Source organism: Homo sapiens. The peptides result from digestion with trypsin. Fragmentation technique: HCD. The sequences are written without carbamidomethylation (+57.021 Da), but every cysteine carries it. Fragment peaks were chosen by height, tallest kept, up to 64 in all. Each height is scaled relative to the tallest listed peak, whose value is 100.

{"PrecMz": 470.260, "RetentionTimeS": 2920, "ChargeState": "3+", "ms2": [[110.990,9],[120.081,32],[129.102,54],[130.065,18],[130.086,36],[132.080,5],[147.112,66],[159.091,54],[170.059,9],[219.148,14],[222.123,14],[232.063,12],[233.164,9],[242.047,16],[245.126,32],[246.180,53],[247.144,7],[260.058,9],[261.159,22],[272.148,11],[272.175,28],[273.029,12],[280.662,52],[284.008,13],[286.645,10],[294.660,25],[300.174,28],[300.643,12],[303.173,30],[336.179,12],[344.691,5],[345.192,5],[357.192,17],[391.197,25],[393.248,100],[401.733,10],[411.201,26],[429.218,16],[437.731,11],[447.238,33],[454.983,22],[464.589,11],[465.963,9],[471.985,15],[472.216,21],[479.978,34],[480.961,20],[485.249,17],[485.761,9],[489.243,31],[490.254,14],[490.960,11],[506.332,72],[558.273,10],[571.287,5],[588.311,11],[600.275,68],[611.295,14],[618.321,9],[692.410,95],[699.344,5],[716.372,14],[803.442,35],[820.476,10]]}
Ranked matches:
1) (ac)-GKFDVQWIFVK | 0.99
Modified residues: acetylation on the N-terminus | Molecular formula: C70H101N15O16 | Share of listed intensity explained: 50% | Species: Homo sapiens | Order not shown by the fragments: G1-V5
Annotated peaks: imm F at 120.08; y1-H2O at 129.10; y1-NH3 at 130.09; y1 at 147.11; imm W at 159.09; internal-FV-CO at 219.15; internal-IF-CO at 233.16; y2 at 246.18; internal-FV at 247.14; internal-IF at 261.16; b3-H2O at 357.19; internal-KFD at 391.20; y3 at 393.25; internal-WIF at 447.24; b4-H2O at 472.22; y4 at 506.33; b5-H2O at 571.29; y5 at 692.41; b6-H2O at 699.34; y6-NH3 at 803.44; y6 at 820.48